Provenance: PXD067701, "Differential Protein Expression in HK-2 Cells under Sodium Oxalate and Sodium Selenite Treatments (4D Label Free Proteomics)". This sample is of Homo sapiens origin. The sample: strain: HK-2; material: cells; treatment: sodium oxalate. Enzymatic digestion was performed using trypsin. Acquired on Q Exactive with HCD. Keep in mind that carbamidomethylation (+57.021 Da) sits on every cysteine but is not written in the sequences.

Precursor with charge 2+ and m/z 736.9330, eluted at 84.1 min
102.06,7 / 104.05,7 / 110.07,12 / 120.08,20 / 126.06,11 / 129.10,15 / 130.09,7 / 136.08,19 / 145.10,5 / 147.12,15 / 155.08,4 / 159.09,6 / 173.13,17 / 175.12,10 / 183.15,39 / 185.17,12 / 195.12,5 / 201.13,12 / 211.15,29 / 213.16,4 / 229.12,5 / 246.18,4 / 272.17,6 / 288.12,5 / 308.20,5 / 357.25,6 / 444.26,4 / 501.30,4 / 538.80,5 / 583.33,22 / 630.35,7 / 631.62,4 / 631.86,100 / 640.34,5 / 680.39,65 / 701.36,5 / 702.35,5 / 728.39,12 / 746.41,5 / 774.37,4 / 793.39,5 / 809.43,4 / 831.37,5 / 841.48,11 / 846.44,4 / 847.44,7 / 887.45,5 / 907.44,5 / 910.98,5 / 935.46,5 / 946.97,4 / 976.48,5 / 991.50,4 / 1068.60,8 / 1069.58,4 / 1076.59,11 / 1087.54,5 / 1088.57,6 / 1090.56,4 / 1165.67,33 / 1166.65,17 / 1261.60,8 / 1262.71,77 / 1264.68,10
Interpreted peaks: 175.12 [y1 +R], 841.48 [y8], 1068.60 [y11 +GGL], 1165.67 [y12 +P], 583.33 [y12^2+], 1262.71 [y13 +P], 631.86 [y13^2+], 680.39 [y14^2+ +P], 211.15 [b2 +LP], 308.20 [b3 +P], 444.26 [b5-H2O], 183.15 [a2], 155.08 [PG internal], 195.12 [PP internal], 159.09 [Imm-W]
Top hit: LPPPGGLGGPWVAVR
Confidence in the match: very high
PTMs: none | Mass error: +14.6 ppm | Backbone bonds with an ion: 6 of 14 | From protein: Probable N-acetyltransferase 14 (NAT14, Q8WUY8) | Protein's organism: Homo sapiens | Neutral mass: 1471.851 Da | Termini: one end was not made by the enzyme | Order not fixed by the main ion series: G5-L7, G8-V14